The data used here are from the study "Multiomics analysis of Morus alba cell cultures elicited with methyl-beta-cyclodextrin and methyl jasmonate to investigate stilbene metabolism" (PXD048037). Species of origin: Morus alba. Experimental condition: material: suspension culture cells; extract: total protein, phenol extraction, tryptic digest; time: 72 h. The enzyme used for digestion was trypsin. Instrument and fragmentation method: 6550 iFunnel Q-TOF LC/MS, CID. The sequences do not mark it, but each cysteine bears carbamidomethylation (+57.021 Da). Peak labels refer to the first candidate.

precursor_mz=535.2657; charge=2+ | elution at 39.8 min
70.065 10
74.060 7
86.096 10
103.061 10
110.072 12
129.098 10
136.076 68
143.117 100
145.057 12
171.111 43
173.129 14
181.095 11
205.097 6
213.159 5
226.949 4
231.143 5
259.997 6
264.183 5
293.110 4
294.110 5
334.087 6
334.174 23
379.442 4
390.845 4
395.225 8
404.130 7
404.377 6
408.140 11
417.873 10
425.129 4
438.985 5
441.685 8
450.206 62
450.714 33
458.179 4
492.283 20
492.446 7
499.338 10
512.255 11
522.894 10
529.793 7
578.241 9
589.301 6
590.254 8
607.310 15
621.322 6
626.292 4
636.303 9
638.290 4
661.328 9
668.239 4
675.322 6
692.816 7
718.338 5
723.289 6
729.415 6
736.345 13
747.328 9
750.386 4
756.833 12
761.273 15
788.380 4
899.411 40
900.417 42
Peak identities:
395.23  y3
492.28  y4
607.31  y5
736.35  y6
899.41  y7
450.21  y7(2+)
171.11  b2
334.17  b3
578.24  b5
589.30  y5-H2O
718.34  y6-H2O
143.12  a2
293.11  int(YE)
408.14  int(YED)
70.07  Imm-P
74.06  Imm-T
86.10  Imm-L/I
136.08  Imm-Y
900.42  y7 M+1
Assignment: GIYEDPTFK [0.99]
Modifications: none
Elemental formula: C50H72N10O16
Calculated mass: 1068.5128 Da
Mass error: +3.8 ppm
Explained intensity: 58%
Bonds covered: 5 of 8
Precursor neutral mass: 1068.517 Da
Order taken from the database: G1-I2, T7-K9